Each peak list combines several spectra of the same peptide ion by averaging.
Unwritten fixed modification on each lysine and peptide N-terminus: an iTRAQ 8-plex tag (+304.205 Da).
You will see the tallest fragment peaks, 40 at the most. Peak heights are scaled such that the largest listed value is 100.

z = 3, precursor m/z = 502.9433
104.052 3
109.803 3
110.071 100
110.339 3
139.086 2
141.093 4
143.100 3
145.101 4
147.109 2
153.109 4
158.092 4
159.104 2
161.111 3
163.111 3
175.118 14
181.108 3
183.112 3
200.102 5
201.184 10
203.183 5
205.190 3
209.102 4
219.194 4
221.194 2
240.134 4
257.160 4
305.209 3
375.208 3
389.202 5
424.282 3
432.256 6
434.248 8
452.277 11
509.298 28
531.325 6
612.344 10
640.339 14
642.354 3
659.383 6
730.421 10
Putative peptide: FGMHAQVGTVR, 99%
Monoisotopic mass: 1505.8080 Da
Bonds covered: 8 of 10
Order taken from the database: G8-V10
Fragment ions: 104.05 imm. M | 110.07 imm. H | 158.09 y(1)-NH3+ | 175.12 y(1)+ | 181.11 HA-CO internal | 200.10 AQ internal | 209.10 HA internal | 257.16 y(2)-NH3+ | 305.21 tag ion | 389.20 b(4)++ | 424.28 a(1)+ | 432.26 y(4)+ | 434.25 y(8)++ | 452.28 b(1)+ | 509.30 b(2)+ | 531.33 y(5)+ | 612.34 a(3)+ | 640.34 b(3)+ | 642.35 y(6)-NH3+ | 659.38 y(6)+ | 730.42 y(7)+

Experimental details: Organism of origin: Arabidopsis thaliana. Fragmentation | HCD.